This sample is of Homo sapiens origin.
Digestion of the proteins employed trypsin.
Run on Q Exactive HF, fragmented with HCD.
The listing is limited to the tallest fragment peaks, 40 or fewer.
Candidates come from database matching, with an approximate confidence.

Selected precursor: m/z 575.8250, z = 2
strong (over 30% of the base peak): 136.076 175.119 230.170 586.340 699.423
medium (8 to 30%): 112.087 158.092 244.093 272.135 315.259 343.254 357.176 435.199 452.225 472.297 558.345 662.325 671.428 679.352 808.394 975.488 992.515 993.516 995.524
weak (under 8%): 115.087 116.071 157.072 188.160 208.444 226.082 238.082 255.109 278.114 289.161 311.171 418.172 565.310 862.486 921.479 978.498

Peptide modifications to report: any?
Yes, the peptide bears a TMT 6/10/11-plex tag on the N-terminus.

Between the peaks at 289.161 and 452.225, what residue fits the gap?
It works out to 163.064, which fits tyrosine (Y) (residue mass 163.063).

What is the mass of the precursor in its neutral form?
Take the m/z, subtract 1.00728, multiply what remains by 2, and you get 1149.635 Da.

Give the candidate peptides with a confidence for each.
[TMT6plex]-IENIYNR
Estimated confidence: 0.99

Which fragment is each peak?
{"b3": 586.340, "intact tag": 230.170, "imm(Y)": 136.076, "y1": 175.119, "b4": 699.423, "b2": 472.297, "a4": 671.428, "y5": 679.352, "b1": 343.254, "a1": 315.259, "y2-NH3": 272.135, "y6": 808.394, "y1-NH3": 158.092, "EN internal": 244.093, "ENI internal": 357.176, "y3-NH3": 435.199, "imm(R-NH3)": 112.087, "a3": 558.345, "y5-NH3": 662.325, "y3": 452.225, "b5": 862.486, "y2": 289.161, "EN-H2O internal": 226.082, "y4": 565.310, "YN internal": 278.114}

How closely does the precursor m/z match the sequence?
The calculated m/z is 575.8245, so the error is +0.8 ppm.

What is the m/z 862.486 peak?
m/z 862.486, ion b5, the first 5 residues (IENIY), charge 1+.